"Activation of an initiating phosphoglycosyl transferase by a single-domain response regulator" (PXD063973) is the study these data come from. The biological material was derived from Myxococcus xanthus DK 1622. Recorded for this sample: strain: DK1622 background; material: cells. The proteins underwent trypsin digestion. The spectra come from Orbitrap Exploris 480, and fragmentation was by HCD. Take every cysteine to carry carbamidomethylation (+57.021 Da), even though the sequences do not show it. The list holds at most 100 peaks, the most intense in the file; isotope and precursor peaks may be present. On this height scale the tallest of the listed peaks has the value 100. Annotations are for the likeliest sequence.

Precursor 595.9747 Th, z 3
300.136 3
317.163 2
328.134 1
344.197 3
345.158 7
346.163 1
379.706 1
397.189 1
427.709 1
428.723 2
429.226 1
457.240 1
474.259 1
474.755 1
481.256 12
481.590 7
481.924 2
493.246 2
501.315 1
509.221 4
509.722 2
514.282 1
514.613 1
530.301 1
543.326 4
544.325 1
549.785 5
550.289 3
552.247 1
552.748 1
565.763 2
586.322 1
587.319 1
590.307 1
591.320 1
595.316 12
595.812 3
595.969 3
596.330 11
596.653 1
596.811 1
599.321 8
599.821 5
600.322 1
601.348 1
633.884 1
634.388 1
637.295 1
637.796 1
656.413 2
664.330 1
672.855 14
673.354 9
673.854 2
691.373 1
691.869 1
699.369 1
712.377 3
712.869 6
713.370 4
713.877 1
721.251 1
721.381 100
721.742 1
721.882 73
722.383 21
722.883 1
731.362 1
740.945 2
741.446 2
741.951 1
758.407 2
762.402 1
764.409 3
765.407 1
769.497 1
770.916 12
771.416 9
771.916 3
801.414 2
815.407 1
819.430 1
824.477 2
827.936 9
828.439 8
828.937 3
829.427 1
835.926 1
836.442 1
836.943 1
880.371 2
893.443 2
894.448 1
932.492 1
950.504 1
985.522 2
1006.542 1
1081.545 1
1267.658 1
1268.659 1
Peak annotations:
- 317.16: a3
- 328.13: b3-NH3
- 344.20: int(VPF)
- 345.16: b3
- 346.16: b3 isotope
- 428.72: y7^2+
- 429.23: y7^2+ isotope
- 481.26: y12^3+
- 481.59: y12^3+ isotope
- 481.92: y12^3+ 2nd isotope
- 493.25: y8^2+
- 514.28: y13^3+
- 514.61: y13^3+ isotope
- 549.79: y9^2+
- 550.29: y9^2+ isotope
- 586.32: int(PFVIE)
- 599.32: y10^2+
- 599.82: y10^2+ isotope
- 600.32: y10^2+ 2nd isotope
- 672.86: y11^2+
- 673.35: y11^2+ isotope
- 673.85: y11^2+ 2nd isotope
- 712.38: y12-H2O^2+
- 712.87: y12-NH3^2+
- 713.37: y12-NH3^2+ isotope
- 713.88: y12-NH3^2+ 2nd isotope
- 721.38: y12^2+
- 721.88: y12^2+ isotope
- 722.38: y12^2+ 2nd isotope
- 722.88: y12^2+ 3rd isotope
- 762.40: y13-NH3^2+
- 770.92: y13^2+
- 771.42: y13^2+ isotope
- 771.92: y13^2+ 2nd isotope
- 819.43: y14-NH3^2+
- 827.94: y14^2+
- 828.44: y14^2+ isotope
- 828.94: y14^2+ 2nd isotope
- 1081.55: y9-NH3
First choice: MNVPFVIETTHRGER
ID confidence: very strong, 99%
PTMs: none
Elemental formula: C77H124N24O23S
Error: +1.7 ppm
Matched intensity: 77%
Backbone bonds with an ion: 8 of 14
Protein match: ATP-dependent Clp protease proteolytic subunit 2 (clpP2, O30612)
Protein's organism: Myxococcus xanthus
Observed mass: 1784.902 Da
Stretches of unproven order: T9-R15